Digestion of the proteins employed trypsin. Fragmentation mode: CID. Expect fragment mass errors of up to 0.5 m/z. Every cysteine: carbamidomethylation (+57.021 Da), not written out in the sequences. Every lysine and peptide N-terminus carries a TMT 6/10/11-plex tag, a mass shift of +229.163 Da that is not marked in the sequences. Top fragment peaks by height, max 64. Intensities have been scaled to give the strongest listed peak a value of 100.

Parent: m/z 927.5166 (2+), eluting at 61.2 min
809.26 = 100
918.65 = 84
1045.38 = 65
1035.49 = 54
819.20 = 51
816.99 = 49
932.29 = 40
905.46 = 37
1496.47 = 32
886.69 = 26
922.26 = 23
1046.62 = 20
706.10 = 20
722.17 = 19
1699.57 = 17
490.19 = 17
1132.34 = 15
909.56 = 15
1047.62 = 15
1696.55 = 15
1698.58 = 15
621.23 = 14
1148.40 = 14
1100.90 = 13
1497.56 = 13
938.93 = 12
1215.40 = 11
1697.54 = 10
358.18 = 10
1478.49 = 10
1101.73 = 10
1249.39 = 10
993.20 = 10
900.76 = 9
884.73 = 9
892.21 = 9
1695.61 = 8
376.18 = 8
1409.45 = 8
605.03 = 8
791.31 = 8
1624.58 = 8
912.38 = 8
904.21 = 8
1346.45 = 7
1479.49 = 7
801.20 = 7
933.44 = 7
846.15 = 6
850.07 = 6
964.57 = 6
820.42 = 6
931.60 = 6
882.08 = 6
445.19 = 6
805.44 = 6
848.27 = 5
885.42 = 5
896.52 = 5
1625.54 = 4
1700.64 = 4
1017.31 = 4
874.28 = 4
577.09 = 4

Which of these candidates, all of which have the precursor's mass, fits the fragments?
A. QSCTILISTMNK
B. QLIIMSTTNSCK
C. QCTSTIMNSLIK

Select A (QSCTILISTMNK).

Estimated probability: 0.99
Fragment assignments: [(376.18, "y1"), (490.19, "y2"), (621.23, "y3"), (722.17, "y4"), (809.26, "y5"), (922.26, "y6"), (1035.49, "y7"), (1148.40, "y8"), (1249.39, "y9"), (1409.45, "y10"), (1496.47, "y11"), (358.18, "b1"), (445.19, "b2"), (605.03, "b3"), (706.10, "b4"), (819.20, "b5"), (932.29, "b6"), (1045.38, "b7"), (1132.34, "b8"), (1478.49, "b11"), (801.20, "b5-18"), (1215.40, "b9-18"), (1346.45, "b10-18"), (577.09, "a3"), (791.31, "a5 or y5-18"), (918.65, "precursor-18(2+)"), (933.44, "b6+i"), (1497.56, "y11+i")]